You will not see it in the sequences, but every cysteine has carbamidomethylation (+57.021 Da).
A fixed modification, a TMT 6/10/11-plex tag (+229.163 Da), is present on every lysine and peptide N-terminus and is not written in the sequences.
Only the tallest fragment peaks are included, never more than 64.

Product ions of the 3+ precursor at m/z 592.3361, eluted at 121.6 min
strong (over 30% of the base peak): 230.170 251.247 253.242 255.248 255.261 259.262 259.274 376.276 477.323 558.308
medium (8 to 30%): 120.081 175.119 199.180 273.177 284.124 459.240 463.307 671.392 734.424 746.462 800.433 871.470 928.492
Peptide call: GGDVIEAGIGDVSK (99%)
Mods: only the fixed ones | Chemical formula: C71[13C]8H133N17[15N]2O26 | Calculated monoisotopic mass: 1773.9878 Da | Mass error: -0.8 ppm | Explained intensity: 44% | Bond coverage: 9 of 13 | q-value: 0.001 | Measured neutral mass: 1773.986 Da
Peak labels: 376.276 y1, 463.307 y2, 734.424 y5, 459.240 b3, 558.308 b4, 671.392 b5, 800.433 b6, 871.470 b7, 928.492 b8, 273.177 y3-17^2+, 230.170 intact tag

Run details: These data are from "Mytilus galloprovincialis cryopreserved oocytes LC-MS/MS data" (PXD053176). Sample from Mytilus galloprovincialis. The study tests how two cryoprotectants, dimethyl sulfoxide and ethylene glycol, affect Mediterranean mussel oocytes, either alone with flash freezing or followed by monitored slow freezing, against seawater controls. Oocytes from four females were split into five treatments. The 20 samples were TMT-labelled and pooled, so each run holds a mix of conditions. The sample: material: oocytes; multiplexed conditions: seawater control, DMSO 1.5 M, ethylene glycol 1.5 M, each cryoprotectant with flash freezing or monitored slow freezing; fraction: 3. The enzyme used for digestion was trypsin. Which instrument? LTQ Orbitrap Elite.